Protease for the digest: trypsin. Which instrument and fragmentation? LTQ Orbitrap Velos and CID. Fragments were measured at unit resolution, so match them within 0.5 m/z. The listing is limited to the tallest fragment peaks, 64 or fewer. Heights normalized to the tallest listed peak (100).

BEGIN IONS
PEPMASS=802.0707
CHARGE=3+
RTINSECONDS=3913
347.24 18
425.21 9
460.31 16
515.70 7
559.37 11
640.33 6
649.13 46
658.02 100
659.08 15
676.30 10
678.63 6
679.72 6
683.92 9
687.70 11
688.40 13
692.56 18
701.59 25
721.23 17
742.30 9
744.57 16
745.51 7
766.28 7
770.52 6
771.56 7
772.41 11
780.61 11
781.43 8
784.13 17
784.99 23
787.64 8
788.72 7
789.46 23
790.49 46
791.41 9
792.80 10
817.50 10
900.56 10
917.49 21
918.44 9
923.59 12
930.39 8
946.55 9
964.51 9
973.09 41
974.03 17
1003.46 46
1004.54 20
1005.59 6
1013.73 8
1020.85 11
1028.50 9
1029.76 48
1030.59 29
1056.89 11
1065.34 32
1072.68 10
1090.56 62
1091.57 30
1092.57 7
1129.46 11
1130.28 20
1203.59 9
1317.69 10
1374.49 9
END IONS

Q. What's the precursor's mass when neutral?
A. Subtract 1.00728 from the m/z and multiply the result by 3: 2403.190 Da.

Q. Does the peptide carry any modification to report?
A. No modifications to list.

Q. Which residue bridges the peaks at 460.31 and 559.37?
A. The observed gap, 99.06, agrees with the residue mass of valine (V), 99.07.

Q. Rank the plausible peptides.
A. QQNASFIQLGNLSGEEEVLAEK (prob. 0.99)

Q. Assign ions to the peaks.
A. 347.24 -> y3, 460.31 -> y4, 559.37 -> y5, 688.40 -> y6, 817.50 -> y7, 946.55 -> y8, 1003.46 -> y9, 1090.56 -> y10, 1203.59 -> y11, 1317.69 -> y12, 744.57 -> y14^2, 676.30 -> b6, 789.46 -> b7, 917.49 -> b8, 515.70 -> b9^2, 658.02 -> b12^2, 701.59 -> b13^2, 923.59 -> b17^2, 973.09 -> b18^2, 1029.76 -> b19^2, 1065.34 -> b20^2, 425.21 -> b4-NH3, 772.41 -> b7-NH3, 649.13 -> b12-H2O^2, 692.56 -> b13-H2O^2, 918.44 -> b8 iso1, 1004.54 -> y9 iso1, 1091.57 -> y10 iso1

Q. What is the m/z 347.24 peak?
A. Assignment for m/z 347.24: y3, i.e. the last 3 residues (AEK), charge 1+.